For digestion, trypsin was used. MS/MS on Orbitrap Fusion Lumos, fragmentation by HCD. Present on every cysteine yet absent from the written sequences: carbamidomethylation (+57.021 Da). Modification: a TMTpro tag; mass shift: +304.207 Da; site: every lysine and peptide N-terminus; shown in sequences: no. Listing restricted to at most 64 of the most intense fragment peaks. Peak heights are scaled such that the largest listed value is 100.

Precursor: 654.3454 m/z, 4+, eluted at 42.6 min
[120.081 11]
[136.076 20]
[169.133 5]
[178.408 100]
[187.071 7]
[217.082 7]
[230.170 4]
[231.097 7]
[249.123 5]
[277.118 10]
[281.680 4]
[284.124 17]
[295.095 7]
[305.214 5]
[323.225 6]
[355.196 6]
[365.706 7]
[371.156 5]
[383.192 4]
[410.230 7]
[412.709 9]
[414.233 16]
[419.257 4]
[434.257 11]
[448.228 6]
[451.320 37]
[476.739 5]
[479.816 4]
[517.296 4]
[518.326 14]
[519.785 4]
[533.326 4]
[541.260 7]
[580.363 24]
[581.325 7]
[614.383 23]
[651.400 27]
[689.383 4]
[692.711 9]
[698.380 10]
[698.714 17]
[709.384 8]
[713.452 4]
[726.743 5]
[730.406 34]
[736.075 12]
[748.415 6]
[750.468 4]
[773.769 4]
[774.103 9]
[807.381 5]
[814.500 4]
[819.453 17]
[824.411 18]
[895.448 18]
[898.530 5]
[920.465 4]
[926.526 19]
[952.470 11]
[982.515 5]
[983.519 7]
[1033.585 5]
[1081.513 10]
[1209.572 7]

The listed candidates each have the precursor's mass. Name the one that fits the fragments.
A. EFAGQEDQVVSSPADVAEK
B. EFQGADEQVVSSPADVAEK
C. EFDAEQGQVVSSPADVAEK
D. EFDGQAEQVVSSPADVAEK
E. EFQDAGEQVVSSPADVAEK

E, EFQDAGEQVVSSPADVAEK. The number of matched b and y ions is 11 for A, 12 for B, 10 for C, 11 for D and 14 for E.

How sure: 99%
Peaks accounted for: 451.320 (y1), 580.363 (y2), 651.400 (y3), 750.468 (y4), 1033.585 (y7), 517.296 (y7(2+)), 434.257 (b1), 581.325 (b2), 709.384 (b3), 824.411 (b4), 895.448 (b5), 952.470 (b6), 1081.513 (b7), 1209.572 (b8), 281.680 (y2-H2O(2+)), 807.381 (b4-NH3), 284.124 (internal PAD), 371.156 (internal SPAD), 383.192 (internal PADV), 414.233 (internal QVVS), 120.081 (imm F), 305.214 (whole tag)
Likely interfering peptide: DISQAYYTVYK/3 at m/z 653.70, with 533.326 (b2), 614.383 (y2), 713.452 (y3), 748.415 (b4), 814.500 (y4), 819.453 (b5), 982.515 (b6)